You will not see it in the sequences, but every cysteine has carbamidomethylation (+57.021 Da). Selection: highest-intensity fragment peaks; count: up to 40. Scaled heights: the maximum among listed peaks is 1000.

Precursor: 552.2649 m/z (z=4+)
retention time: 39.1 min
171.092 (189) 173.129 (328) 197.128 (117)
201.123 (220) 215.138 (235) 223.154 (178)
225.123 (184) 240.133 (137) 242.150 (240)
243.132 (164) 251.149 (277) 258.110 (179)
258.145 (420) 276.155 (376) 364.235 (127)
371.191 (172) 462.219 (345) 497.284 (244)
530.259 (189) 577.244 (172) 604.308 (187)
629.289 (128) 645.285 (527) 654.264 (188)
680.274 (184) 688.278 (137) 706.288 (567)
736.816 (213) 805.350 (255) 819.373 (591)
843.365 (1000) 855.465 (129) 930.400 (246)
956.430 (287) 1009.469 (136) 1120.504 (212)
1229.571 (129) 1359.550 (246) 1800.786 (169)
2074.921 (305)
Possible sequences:
#1 IQELLHICNEHIEDGEEK | 99%
Modifications: only the fixed ones
Explained intensity: 57%
Backbone bonds with an ion: 11 of 17
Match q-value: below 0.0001
Order not fixed by the main ion series: I1-Q2, C8-E10, G15-E16, E17-K18
Peak identities: 276.155 -> y(2); 462.219 -> y(4); 577.244 -> y(5); 706.288 -> y(6); 819.373 -> y(7); 956.430 -> y(8); 1359.550 -> y(11); 680.274 -> y(11) 2+; 736.816 -> y(12) 2+; 805.350 -> y(13) 2+; 242.150 -> b(2); 371.191 -> b(3); 258.145 -> y(2)-H2O; 688.278 -> y(6)-H2O; 2074.921 -> y(17)-H2O; 225.123 -> b(2)-NH3; 215.138 -> internal-EL-CO; 223.154 -> internal-LH-CO; 243.132 -> internal-EL; 251.149 -> internal-LH; 258.110 -> internal-QE; 364.235 -> internal-LLH

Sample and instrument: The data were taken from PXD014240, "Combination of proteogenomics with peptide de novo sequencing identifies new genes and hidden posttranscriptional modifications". Species: Sordaria macrospora. Conditions of this sample: strain: R19027 (wild type); genotype: wild type; genome: PRJNA391581; material: mycelium; time: 7 days; medium: BMM liquid medium; method: trypsin digestion, pH 8. The proteins were cleaved with trypsin.